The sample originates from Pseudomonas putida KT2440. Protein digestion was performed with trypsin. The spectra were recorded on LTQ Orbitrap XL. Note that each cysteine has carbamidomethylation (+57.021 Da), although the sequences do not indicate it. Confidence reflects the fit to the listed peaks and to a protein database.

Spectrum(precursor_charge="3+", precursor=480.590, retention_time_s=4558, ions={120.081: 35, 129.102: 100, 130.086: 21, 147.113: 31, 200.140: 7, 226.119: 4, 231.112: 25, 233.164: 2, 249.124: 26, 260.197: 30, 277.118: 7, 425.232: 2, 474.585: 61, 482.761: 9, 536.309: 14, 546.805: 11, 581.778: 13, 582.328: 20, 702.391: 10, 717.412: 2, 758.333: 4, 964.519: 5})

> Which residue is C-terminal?
Residue: lysine (K).

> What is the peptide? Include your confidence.
1) EFAKGQDKFEIK, 0.99

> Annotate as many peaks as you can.
y1 +K: 147.113
y2 +I: 260.197
y4 +FE: 536.309
y8: 964.519
y8(2+): 482.761
y9(2+) +K: 546.805
y10(2+) +A: 582.328
b2 +EF: 277.118
y1-18: 129.102
y1-17: 130.086
b10-18(2+): 581.778
a2: 249.124
parent-18(3+): 474.585
internal AK: 200.140
imm. F: 120.081

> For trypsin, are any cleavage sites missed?
2: after K4 and K8.

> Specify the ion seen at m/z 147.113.
What appears at m/z 147.113 is y1, namely the last residue (K), charge 1+.

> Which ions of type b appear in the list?
b2.